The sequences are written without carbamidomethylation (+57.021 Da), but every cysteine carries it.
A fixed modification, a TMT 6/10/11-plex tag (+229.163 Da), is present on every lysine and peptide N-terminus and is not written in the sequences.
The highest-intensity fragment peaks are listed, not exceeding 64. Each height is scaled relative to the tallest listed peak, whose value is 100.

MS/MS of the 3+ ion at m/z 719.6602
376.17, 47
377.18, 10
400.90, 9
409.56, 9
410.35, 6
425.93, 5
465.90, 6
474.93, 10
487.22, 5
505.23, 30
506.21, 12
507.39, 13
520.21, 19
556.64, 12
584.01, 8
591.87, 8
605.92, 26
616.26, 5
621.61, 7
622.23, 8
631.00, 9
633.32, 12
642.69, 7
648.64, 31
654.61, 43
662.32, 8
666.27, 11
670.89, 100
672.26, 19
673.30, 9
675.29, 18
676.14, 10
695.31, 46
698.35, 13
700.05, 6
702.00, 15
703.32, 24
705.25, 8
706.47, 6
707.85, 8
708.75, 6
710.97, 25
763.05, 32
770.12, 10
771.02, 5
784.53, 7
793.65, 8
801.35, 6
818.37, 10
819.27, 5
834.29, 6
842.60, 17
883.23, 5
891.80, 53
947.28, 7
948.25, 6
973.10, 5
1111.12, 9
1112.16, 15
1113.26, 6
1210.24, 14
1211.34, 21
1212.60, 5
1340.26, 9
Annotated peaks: y1 at 376.17, y2 at 505.23, y3 at 633.32, y5 at 818.37, y5^2 at 409.56, y6 at 947.28, b4 at 770.12, b8 at 1210.24, b8^2 at 605.92, b11^2 at 763.05, b13^2 at 891.80, y2-H2O at 487.22, y3-NH3 at 616.26, y5-NH3 at 801.35, y12-H3PO4^2 at 793.65, b7-H3PO4^2 at 507.39, b8-H3PO4^2 or b7^2 at 556.64, b4-H3PO4 or y4-H2O at 672.26, y12^2 or b13-H3PO4^2 at 842.60, y1 13C at 377.18, y2 13C at 506.21, b4 13C at 771.02, y5 13C at 819.27
Leading candidate: EDS(+79.97)EPEDVEQGQEK
Assignment confidence: high, 99%
Precursor error: +1.1 ppm
Intensity explained: 39%
Backbone bonds with an ion: 6 of 13
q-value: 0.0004
Organism: Mus musculus

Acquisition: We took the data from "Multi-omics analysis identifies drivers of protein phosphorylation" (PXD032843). Biological source: Mus musculus. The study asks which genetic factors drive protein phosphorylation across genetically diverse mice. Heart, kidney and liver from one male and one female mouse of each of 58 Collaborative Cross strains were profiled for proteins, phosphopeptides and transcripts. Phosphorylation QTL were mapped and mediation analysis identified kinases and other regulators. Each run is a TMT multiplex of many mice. Experimental condition: strain: Collaborative Cross strains (mixed in multiplex); material: liver; treatment: fasted 6 hours; extract: Fe-NTA phosphopeptide enrichment; multiplexed samples: male and female mice of 58 Collaborative Cross strains plus pooled reference. The protein sample was treated with trypsin for digestion. Method used for fragmentation: CID. Fragment m/z values are accurate only to about 0.5.